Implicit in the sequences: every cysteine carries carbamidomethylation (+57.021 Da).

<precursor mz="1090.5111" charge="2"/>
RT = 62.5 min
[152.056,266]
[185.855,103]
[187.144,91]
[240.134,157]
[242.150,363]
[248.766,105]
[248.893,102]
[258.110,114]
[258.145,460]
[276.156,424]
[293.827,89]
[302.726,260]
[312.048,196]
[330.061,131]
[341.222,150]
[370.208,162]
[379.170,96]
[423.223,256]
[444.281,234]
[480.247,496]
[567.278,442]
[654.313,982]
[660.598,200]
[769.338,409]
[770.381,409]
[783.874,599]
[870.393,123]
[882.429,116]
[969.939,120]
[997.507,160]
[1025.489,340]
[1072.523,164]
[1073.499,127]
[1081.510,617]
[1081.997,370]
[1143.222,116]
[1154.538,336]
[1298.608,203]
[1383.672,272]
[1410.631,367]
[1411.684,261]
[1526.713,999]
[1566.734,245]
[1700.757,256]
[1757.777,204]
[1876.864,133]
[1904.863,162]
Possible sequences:
  LQQEDRPSAEGSIDSSGFEK, probability 99%
Modifications: none; Chemical formula: C90H142N26O37; Calculated mass: 2179.0029 Da; Share of listed intensity explained: 78%; Taxon: Caenorhabditis elegans; Order not shown by the fragments: L1-Q2, E4-D5, P7-A9, G11-S12, E19-K20
Interpreted peaks: y2 = 276.156, y3 = 423.223, y4 = 480.247, y5 = 567.278, y6 = 654.313, y7 = 769.338, y8 = 882.429, y14 = 1410.631, y15 = 1566.734, y15^2+ = 783.874, y18^2+ = 969.939, b2 = 242.150, b3 = 370.208, b6 = 770.381, b9 = 1025.489, b10 = 1154.538, b12 = 1298.608, b13 = 1411.684, b14 = 1526.713, b16 = 1700.757, b17 = 1757.777, b18 = 1904.863, y2-H2O = 258.145, b17-H2O^2+ = 870.393, a9 = 997.507, a18 = 1876.864, precursor-H2O^2+ = 1081.510, precursor-NH3^2+ = 1081.997, int QE = 258.110

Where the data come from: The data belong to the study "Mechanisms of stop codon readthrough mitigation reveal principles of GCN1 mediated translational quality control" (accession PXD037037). The study's record names Caenorhabditis elegans and Homo sapiens. The peptides result from digestion with trypsin. Mass spectrometer: Q Exactive HF. Fragmentation method: HCD.